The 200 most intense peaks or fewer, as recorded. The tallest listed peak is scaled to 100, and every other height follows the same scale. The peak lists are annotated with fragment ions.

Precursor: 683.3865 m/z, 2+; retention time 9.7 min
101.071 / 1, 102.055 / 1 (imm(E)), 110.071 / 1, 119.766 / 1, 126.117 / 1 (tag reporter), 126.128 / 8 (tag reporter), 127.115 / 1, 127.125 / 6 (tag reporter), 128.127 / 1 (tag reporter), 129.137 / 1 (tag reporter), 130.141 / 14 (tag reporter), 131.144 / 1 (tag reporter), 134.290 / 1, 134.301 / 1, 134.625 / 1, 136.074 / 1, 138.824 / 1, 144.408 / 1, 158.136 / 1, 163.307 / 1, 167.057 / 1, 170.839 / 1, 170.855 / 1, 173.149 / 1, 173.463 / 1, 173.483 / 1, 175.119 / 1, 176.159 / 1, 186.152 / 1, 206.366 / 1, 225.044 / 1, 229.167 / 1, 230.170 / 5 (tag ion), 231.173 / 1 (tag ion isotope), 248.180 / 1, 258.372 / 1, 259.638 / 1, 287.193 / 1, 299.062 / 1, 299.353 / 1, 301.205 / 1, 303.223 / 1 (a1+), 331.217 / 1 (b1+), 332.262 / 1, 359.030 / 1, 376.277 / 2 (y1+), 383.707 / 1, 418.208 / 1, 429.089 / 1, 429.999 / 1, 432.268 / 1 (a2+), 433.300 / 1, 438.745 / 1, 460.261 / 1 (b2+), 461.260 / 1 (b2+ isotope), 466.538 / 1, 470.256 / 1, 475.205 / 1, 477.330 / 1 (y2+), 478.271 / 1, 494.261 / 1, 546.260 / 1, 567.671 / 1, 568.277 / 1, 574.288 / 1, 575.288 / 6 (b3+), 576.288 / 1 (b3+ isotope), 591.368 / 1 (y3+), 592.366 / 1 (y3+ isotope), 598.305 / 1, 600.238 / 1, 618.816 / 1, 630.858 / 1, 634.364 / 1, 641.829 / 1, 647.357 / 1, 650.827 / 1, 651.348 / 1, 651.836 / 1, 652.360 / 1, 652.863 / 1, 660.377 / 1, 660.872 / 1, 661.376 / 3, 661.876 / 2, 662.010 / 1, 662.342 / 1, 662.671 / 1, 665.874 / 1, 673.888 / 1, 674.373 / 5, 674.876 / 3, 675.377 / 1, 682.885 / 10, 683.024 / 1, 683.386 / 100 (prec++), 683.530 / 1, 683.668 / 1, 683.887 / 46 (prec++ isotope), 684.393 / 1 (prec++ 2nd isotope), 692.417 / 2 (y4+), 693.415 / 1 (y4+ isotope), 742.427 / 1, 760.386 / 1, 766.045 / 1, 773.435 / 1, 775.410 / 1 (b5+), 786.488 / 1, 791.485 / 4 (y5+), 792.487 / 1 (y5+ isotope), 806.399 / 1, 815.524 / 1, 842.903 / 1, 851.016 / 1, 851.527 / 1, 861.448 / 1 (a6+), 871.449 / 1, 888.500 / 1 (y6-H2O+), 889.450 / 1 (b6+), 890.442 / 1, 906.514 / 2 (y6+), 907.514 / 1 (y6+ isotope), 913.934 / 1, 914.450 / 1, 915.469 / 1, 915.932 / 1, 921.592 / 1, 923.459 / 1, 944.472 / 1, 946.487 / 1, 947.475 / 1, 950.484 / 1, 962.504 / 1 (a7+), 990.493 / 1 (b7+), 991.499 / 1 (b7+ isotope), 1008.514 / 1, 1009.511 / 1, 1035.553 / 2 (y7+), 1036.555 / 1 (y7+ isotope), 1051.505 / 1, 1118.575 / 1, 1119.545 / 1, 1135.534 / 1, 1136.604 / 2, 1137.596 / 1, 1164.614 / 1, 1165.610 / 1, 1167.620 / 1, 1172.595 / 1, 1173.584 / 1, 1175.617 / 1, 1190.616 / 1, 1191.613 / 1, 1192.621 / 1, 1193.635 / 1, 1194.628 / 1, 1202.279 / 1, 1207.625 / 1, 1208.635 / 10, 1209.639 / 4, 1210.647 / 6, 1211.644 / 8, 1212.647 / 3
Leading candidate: [TMT6plex]-TEDVTNTK[TMT6plex]
Posterior probability: 99%
Molecular formula: C52[13C]8H102N12[15N]2O21
Calculated monoisotopic mass: 1364.7553 Da
Precursor error: +2.3 ppm
Matched intensity: 69%
Bond coverage: 7 of 7
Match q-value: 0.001
Protein's organism: Chlamydomonas reinhardtii
Neutral mass: 1364.758 Da

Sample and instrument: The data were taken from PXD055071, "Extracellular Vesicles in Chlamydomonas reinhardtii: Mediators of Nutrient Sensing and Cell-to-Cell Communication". The sample was prepared from Chlamydomonas reinhardtii. Sample details: material: extracellular vesicles from culture medium. Enzyme used for proteolysis: trypsin. The mass spectrometer used was Orbitrap Fusion, with HCD as the fragmentation method.